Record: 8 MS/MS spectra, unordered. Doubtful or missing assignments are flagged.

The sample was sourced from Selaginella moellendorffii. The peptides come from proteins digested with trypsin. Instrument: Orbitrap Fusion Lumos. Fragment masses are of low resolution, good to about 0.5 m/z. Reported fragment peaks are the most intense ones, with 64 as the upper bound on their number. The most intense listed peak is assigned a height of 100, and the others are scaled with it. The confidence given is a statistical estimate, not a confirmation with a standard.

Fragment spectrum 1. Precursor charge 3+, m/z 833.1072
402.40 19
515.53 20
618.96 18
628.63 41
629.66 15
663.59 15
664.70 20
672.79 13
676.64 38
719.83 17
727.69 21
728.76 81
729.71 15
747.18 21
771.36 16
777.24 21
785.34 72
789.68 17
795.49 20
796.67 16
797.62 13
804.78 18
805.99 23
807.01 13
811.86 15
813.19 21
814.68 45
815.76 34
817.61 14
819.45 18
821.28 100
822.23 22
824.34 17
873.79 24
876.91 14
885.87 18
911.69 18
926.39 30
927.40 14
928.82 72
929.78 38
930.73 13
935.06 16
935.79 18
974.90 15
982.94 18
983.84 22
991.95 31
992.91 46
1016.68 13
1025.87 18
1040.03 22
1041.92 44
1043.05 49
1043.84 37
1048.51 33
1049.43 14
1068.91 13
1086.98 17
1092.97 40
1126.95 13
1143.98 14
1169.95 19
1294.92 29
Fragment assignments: 402.40: y4, 515.53: y5, 628.63: y6, 629.66: y6 M+1, 727.69: y7, 785.34: b14++, 814.68: y8, 911.69: y9-NH3, 928.82: y9, 929.78: y9 M+1, 935.79: b17++, 991.95: b18++, 1041.92: y10, 1048.51: b19++, 1086.98: y20++, 1126.95: b21++, 1169.95: y11
Ranked matches: {"LPN[Deamidated]GSLM[Oxidation]HDFAQQLNSVLLGVAR": "75%", "LPNGSLM[Oxidation]HDFAQ[Deamidated]QLNSVLLGVAR": "10%", "something unlisted": "15%"}

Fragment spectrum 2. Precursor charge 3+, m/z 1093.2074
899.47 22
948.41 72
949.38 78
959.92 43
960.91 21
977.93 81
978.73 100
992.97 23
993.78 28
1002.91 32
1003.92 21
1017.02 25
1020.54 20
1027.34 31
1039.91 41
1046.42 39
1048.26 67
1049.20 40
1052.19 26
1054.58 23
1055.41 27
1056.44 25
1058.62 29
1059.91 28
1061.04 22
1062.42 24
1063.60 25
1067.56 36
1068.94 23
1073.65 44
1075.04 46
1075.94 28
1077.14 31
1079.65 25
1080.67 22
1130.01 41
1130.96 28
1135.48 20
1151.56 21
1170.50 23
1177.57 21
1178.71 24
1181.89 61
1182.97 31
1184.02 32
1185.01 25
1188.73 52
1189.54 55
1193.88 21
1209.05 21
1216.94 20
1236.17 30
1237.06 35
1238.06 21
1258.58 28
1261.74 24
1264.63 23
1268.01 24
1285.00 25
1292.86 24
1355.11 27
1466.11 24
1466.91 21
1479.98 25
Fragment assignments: none
Ranked matches: unknown

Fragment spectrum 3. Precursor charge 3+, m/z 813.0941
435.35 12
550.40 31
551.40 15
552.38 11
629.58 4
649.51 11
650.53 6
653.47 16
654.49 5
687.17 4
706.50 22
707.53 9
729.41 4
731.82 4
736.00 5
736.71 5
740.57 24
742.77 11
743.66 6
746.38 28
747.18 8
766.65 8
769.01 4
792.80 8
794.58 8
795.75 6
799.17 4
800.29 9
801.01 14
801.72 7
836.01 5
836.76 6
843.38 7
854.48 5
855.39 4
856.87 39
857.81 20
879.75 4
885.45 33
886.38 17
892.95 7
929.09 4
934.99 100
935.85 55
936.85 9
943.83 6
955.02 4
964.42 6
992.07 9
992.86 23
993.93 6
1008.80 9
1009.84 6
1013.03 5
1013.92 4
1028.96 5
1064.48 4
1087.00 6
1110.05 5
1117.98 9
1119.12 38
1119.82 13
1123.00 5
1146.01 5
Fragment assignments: 653.47: y6, 654.49: y6 M+1, 706.50: b14-H2O++, 766.65: y7, 854.48: y16++, 879.75: y8, 1008.80: y9, 1009.84: y9 M+1, 1119.12: y21++
Ranked matches: {"SIPDAFVVN[Deamidated]VGDTIEILTNGAYK": "55%", "SIPDAFVVNVGDTIEILTNGAYK picked at isotope +1": "10%", "something unlisted": "35%"}

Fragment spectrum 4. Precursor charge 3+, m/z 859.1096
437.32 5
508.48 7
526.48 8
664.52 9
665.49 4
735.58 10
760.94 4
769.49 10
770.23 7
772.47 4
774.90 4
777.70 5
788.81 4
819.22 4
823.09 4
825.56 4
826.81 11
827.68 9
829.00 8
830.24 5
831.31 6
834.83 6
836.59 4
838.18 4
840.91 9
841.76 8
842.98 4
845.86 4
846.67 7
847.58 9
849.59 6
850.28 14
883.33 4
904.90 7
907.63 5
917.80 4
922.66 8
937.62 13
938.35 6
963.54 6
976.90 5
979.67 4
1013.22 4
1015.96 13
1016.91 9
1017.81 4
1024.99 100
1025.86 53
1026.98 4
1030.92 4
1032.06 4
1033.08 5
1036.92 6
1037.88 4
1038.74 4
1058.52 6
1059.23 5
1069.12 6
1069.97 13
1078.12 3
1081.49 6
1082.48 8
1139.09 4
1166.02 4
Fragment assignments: 437.32: y3, 526.48: b5, 664.52: y5, 665.49: y5 M+1, 735.58: y6, 769.49: y14++, 826.81: y15++, 922.66: b8, 963.54: y8, 1024.99: y18++, 1069.97: b20++
Ranked matches: {"VTVLLPWLN[Deamidated]PSGMTTDIANIDM[Oxidation]R picked at isotope +1": "65%", "something unlisted": "35%"}

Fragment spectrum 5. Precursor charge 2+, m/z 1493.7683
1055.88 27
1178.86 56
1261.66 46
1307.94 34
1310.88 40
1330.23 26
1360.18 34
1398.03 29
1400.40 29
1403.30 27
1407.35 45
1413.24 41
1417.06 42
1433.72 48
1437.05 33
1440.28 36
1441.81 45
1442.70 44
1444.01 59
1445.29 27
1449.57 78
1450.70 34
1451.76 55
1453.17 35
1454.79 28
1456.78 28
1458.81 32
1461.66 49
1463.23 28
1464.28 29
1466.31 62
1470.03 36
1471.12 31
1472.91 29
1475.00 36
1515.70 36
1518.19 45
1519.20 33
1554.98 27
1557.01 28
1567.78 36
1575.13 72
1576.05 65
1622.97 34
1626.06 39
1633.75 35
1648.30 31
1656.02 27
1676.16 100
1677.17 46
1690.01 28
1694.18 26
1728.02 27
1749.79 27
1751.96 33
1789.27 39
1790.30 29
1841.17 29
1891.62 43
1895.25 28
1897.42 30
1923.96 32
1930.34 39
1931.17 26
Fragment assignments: 1178.86: y10, 1307.94: y11, 1310.88: b12, 1518.19: y13, 1519.20: y13 M+1, 1557.01: y14-H2O, 1575.13: y14, 1576.05: y14 M+1, 1676.16: y15, 1677.17: y15 M+1, 1789.27: y16
Ranked matches: {"FAPQPITEEALLTGPLEPTNEWYAVAK picked at isotope +1": "60%", "something unlisted": "40%"}

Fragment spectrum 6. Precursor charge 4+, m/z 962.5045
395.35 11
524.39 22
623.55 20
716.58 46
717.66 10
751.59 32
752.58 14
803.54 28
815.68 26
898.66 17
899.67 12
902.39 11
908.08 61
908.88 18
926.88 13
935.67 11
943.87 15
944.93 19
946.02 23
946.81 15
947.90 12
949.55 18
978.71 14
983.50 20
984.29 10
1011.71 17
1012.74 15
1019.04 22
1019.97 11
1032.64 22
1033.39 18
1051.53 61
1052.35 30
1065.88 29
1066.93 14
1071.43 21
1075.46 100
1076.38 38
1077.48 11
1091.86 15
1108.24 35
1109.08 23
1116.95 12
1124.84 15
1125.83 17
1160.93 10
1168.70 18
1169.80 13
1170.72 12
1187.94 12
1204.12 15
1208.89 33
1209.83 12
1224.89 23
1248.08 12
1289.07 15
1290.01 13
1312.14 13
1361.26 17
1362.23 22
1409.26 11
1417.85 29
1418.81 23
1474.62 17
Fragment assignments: 395.35: y3, 524.39: y4, 623.55: y5, 751.59: y7, 752.58: y7 M+1, 898.66: y8, 899.67: y8 M+1, 943.87: y26+++, 1011.71: y9, 1019.04: b20++, 1075.46: b21++, 1124.84: y10, 1168.70: b22++, 1248.08: b24++, 1312.14: b25++, 1361.26: b26++, 1417.85: b27++, 1474.62: b28++
Ranked matches: {"EGGLDYLGN[Deamidated]PSLVHAQSILAIWASQVILM[Oxidation]GAVEGYR picked at isotope +2": "80%", "EGGLDYLGNPSLVHAQ[Deamidated]SILAIWASQVILM[Oxidation]GAVEGYR picked at isotope +2": "10%"}

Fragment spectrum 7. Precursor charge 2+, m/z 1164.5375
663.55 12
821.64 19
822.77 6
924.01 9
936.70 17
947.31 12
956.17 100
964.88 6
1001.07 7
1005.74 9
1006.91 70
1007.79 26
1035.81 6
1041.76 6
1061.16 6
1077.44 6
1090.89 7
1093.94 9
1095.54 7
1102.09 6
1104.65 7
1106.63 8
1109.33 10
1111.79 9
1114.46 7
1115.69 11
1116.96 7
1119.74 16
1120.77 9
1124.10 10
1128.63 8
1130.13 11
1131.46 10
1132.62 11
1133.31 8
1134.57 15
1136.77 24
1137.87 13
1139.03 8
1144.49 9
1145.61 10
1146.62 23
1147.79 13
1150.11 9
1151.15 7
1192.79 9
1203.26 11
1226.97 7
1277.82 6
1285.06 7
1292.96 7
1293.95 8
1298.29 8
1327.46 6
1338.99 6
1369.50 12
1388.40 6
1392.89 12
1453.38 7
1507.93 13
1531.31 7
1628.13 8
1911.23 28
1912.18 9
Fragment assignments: 663.55: y5, 821.64: y7, 822.77: y7 M+1, 936.70: y8, 947.31: y18-H2O++, 956.17: y18++, 1005.74: y19++, 1035.81: y9, 1119.74: y10-NH3, 1120.77: y10-NH3 M+1, 1136.77: y10, 1137.87: y10 M+1, 1192.79: b12, 1292.96: y12, 1293.95: b13, 1392.89: b14, 1507.93: b15, 1628.13: y15, 1911.23: y18, 1912.18: y18 M+1
Ranked matches: {"FGNVPGEGMM[Oxidation]GVTVN[Deamidated]GTPEYVR": "55%", "FGNVPGEGM[Oxidation]MGVTVN[Deamidated]GTPEYVR": "40%"}
Source protein: NADP-dependent oxidoreductase domain-containing protein (SELMODRAFT_270369, D8QWD5)

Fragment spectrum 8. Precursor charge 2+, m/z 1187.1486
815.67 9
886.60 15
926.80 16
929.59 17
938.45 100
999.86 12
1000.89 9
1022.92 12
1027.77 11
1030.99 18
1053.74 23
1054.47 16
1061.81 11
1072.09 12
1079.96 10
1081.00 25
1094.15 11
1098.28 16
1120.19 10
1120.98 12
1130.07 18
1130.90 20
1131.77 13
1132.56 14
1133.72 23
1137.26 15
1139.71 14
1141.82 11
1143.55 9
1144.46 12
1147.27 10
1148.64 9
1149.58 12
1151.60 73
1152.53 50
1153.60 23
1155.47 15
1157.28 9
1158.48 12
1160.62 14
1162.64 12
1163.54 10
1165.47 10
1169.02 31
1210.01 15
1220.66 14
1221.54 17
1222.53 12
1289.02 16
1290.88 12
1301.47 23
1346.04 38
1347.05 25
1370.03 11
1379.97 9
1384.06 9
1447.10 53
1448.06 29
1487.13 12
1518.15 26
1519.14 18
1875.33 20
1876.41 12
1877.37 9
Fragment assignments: 815.67: y7, 926.80: b9, 938.45: y18++, 999.86: y9, 1000.89: y9 M+1, 1027.77: b10, 1081.00: y21++, 1130.90: y10, 1131.77: y10 M+1, 1141.82: b12, 1289.02: y12, 1346.04: y13, 1347.05: y13 M+1, 1447.10: y14, 1448.06: y14 M+1, 1487.13: b15, 1518.15: y15, 1519.14: y15 M+1, 1875.33: y18, 1876.41: y18 M+1
Ranked matches: {"VLVADPM[Oxidation]LATGGTMIAAIEELIK picked at isotope +1": "99%"}
Calculated monoisotopic mass: 2371.2743 Da